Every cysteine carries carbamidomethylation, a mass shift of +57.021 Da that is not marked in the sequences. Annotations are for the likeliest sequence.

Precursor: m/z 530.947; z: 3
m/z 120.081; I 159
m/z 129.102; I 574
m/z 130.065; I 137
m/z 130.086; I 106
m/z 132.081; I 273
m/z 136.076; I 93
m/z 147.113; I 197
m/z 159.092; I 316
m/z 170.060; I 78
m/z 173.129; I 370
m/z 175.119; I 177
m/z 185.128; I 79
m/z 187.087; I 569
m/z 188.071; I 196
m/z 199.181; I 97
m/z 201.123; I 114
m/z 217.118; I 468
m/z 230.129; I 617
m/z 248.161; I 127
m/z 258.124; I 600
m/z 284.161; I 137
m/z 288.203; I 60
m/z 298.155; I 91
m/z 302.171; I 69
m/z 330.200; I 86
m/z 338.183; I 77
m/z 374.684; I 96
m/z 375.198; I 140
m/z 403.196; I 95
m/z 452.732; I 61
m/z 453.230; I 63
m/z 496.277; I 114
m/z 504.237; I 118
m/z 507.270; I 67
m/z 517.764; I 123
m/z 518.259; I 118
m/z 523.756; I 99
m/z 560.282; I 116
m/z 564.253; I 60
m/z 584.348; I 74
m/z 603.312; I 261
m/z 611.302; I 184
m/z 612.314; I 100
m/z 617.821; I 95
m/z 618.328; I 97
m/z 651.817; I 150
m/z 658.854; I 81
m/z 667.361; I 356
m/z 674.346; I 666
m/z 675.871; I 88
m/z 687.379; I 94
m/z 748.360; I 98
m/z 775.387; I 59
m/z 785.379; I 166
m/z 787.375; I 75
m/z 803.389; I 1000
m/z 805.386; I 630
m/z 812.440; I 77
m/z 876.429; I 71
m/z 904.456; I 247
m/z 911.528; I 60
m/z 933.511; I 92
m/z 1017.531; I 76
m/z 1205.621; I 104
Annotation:
805.39 y(7)
230.13 a(2)
258.12 b(2)
129.10 y(1)-H2O
667.36 y(12) 2+
159.09 Imm-W
603.31 y(11) 2+
904.46 y(8)
147.11 y(1)
611.30 y(5)
120.08 Imm-F
284.16 internal STL-H2O
248.16 y(2)
496.28 y(4)
130.09 y(1)-NH3
1205.62 y(11)
748.36 y(6)
374.68 y(6) 2+
403.20 y(7) 2+
687.38 b(6)
658.85 y(12)-NH3 2+
1017.53 y(9)
787.38 y(7)-H2O
302.17 internal STL
507.27 y(13) 3+
453.23 y(8) 2+ isotope
452.73 y(8) 2+
Potential peptides:
1. AWKSTLVGHDTFTK	99%
Modified residues: none; Calculated mass: 1589.8202 Da; Bond coverage: 11 of 13; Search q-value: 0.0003; Neutral mass: 1589.819 Da

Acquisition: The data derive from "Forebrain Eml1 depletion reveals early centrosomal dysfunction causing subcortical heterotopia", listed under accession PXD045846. Organism of origin: Mus musculus. Protein cleavage by trypsin. Instrument used: Q Exactive. Fragmentation used: HCD.